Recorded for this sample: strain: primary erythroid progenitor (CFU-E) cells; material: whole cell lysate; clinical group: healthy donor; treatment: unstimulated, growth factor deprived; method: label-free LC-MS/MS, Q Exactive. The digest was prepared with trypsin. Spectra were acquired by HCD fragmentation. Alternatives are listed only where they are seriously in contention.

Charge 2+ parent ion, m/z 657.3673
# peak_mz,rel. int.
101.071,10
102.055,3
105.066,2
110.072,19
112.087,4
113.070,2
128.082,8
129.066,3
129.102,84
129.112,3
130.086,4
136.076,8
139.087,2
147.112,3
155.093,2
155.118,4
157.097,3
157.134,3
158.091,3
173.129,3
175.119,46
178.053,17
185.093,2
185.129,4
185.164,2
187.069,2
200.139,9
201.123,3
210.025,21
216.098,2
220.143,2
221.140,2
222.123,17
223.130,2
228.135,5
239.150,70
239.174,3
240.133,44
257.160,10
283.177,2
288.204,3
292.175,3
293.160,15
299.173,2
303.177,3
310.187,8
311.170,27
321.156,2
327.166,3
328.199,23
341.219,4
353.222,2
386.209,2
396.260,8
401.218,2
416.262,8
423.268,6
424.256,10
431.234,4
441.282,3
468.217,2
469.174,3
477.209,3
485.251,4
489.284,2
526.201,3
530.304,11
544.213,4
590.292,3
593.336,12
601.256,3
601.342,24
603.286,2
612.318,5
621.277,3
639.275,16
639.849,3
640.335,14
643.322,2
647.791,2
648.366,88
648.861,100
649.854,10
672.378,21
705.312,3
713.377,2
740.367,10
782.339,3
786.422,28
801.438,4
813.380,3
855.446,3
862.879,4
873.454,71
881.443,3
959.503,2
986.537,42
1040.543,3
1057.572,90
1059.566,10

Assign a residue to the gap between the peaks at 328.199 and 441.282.
They sit 113.083 apart, and that matches leucine or isoleucine (L/I) (residue mass 113.084).

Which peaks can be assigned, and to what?
m/z 175.12: y1
m/z 303.18: y2
m/z 416.26: y3
m/z 530.30: y4
m/z 601.34: y5
m/z 672.38: y6
m/z 786.42: y7
m/z 873.45: y8
m/z 986.54: y9
m/z 1057.57: y10
m/z 593.34: y11²⁺
m/z 257.16: b2
m/z 328.20: b3
m/z 441.28: b4
m/z 158.09: y1-NH3
m/z 855.45: y8-H2O
m/z 1040.54: y10-NH3
m/z 239.15: b2-H2O
m/z 240.13: b2-NH3
m/z 310.19: b3-H2O
m/z 311.17: b3-NH3
m/z 423.27: b4-H2O
m/z 424.26: b4-NH3
m/z 881.44: b9-NH3
m/z 101.07: a1
m/z 648.37: precursor-H2O²⁺
m/z 648.86: precursor-NH3²⁺
m/z 157.13: internal-AL-CO
m/z 173.13: internal-LS-CO
m/z 185.13: internal-AL
m/z 200.14: internal-KA
m/z 201.12: internal-LS
m/z 228.14: internal-NL
m/z 299.17: internal-ANL
m/z 112.09: Imm-R-NH3
m/z 129.11: Imm-R

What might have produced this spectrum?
{"QKALSNAANLQR": "very strong, 99%"}